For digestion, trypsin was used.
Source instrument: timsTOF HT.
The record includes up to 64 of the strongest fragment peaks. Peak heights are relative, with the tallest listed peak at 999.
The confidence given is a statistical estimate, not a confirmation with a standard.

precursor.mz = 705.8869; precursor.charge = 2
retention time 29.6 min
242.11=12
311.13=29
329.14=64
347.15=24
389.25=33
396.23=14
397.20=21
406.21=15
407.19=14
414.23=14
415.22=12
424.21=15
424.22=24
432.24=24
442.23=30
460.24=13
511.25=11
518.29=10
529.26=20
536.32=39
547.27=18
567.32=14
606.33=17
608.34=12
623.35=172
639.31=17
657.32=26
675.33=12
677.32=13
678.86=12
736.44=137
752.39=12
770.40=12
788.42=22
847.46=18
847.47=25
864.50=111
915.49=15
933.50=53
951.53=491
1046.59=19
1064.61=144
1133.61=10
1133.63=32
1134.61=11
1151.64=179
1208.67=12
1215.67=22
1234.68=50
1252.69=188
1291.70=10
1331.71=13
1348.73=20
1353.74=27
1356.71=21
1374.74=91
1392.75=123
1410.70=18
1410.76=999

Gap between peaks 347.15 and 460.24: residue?
The step is 113.09; leucine or isoleucine (L/I) has residue mass 113.08 and matches it.

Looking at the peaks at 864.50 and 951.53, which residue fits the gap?
Gap of 87.03 observed, consistent with residue mass 87.03 for serine (S).

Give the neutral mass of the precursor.
1409.759 Da, calculated as (m/z − 1.00728) × 2.

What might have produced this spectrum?
GTTSLSQLSFNKK
How sure: 0.99

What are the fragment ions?
389.25 y3 | 536.32 y4 | 623.35 y5 | 736.44 y6 | 864.50 y7 | 951.53 y8 | 1064.61 y9 | 1151.64 y10 | 1252.69 y11 | 1353.74 y12 | 347.15 b4 | 460.24 b5 | 547.27 b6 | 675.33 b7 | 788.42 b8 | 606.33 y5-NH3 | 847.46 y7-NH3 | 1046.59 y9-H2O | 1133.63 y10-H2O | 1134.61 y10-NH3 | 567.32 y10-H2O++ | 1234.68 y11-H2O | 242.11 b3-H2O | 329.14 b4-H2O | 442.23 b5-H2O | 529.26 b6-H2O | 657.32 b7-H2O | 432.24 a5 | 1410.76 prec

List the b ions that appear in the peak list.
b4, b5, b6, b7 and b8.

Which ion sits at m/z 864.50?
m/z 864.50 is identified as y7, representing the last 7 residues (QLSFNKK), charge 1+.

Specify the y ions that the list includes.
y3, y4, y5, y6, y7, y8, y9, y10, y11 and y12.

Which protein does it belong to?
prolyl oligopeptidase (D1632_01215, A0A3M7LGG9), residues 140 to 152; it is shared, with other genes numbering 1.